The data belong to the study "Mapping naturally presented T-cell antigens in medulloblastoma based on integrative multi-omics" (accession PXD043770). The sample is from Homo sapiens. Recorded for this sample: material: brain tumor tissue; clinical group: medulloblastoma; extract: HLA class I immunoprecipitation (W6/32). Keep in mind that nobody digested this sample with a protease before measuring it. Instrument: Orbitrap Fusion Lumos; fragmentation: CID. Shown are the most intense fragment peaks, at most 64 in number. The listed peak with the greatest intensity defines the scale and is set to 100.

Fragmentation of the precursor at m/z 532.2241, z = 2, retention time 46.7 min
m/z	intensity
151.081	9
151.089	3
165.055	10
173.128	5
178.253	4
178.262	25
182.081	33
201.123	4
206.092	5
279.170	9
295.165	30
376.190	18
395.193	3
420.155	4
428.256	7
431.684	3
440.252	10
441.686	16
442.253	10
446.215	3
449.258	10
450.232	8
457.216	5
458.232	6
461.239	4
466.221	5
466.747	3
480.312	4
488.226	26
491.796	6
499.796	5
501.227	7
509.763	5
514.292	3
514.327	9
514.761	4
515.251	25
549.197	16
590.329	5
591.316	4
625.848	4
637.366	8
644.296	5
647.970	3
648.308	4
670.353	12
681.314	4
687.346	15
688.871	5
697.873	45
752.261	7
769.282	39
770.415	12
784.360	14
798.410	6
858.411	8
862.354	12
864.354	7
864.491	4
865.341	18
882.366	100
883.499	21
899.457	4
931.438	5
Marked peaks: 182.081 is y(1), 295.165 is y(2), 458.232 is y(3), 515.251 is y(4), 644.296 is y(5), 420.155 is b(4), 549.197 is b(5), 769.282 is b(7), 882.366 is b(8), 752.261 is b(7)-NH3, 864.354 is b(8)-H2O, 865.341 is b(8)-NH3
Interpretation: AM(ox)NSEGYLY (99%)
Elemental formula: C46H66N10O17S
Precursor error: +0.8 ppm
Cleavages seen: 5 of 8
Protein: Fibroblast growth factor 13 (FGF13, Q92913)
Species: Homo sapiens
Observed mass: 1062.434 Da
Order taken from the database: A1-S4
Probable second peptide in the scan: AENISRVLY (2+, m/z 532.79): 637.366 is y(5), 770.415 is b(7), 864.491 is y(7), 883.499 is b(8)